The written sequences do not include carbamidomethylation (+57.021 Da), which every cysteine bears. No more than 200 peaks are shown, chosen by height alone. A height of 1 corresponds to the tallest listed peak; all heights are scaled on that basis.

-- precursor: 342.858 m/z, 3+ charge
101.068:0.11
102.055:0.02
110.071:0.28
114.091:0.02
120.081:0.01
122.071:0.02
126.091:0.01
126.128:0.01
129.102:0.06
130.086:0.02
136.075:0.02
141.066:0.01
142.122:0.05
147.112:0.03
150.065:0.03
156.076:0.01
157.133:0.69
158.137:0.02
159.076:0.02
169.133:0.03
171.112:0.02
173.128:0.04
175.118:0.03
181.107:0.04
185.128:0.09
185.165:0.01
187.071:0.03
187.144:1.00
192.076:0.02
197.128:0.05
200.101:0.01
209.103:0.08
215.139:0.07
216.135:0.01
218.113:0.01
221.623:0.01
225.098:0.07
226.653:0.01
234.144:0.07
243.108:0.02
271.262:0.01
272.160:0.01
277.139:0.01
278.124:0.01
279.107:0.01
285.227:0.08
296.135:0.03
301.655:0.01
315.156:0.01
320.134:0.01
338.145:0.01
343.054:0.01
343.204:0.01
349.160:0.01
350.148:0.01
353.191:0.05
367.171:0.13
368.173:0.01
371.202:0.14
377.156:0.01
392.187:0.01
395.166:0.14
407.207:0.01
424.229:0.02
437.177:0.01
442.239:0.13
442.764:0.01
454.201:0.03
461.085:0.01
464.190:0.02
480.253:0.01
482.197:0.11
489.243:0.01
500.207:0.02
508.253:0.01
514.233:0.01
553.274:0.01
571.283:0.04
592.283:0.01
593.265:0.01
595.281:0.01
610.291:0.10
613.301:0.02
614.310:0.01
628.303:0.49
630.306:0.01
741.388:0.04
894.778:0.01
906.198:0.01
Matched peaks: 147.112 (y1+), 234.144 (y2+), 371.202 (y3+), 442.239 (y4+), 221.623 (y4++), 571.283 (y5+), 628.303 (y6+), 741.388 (y7+), 185.128 (b2+), 129.102 (y1-H2O+), 130.086 (y1-NH3+), 216.135 (y2-H2O+), 353.191 (y3-H2O+), 424.229 (y4-H2O+), 553.274 (y5-H2O+), 277.139 (y5-H2O++), 610.291 (y6-H2O+), 157.133 (a2+), 159.076 (GE-CO internal), 171.112 (LG internal), 181.107 (AH-CO internal), 187.071 (GE internal), 187.144 (IT-CO internal), 197.128 (IT-H2O internal), 209.103 (AH internal), 215.139 (IT internal), 225.098 (HS internal), 272.160 (TLG internal), 278.124 (AHS-H2O internal), 296.135 (AHS internal), 320.134 (EAH-H2O internal), 338.145 (EAH internal), 395.166 (GEAH internal), 102.055 (Imm-E), 110.071 (Imm-H), 158.137 (a2+ iso1)
Top hit: AITLGEAHSK
Match probability: 99%
Theoretical neutral mass: 1025.5506 Da | Bonds covered: 8 of 9 | Order taken from the database: A1-I2

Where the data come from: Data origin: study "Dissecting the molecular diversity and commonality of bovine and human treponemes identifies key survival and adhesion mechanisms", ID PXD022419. Sample details: material: cell pellet. Proteins were cut into peptides with trypsin. The mass spectrometer used for acquisition was Q Exactive.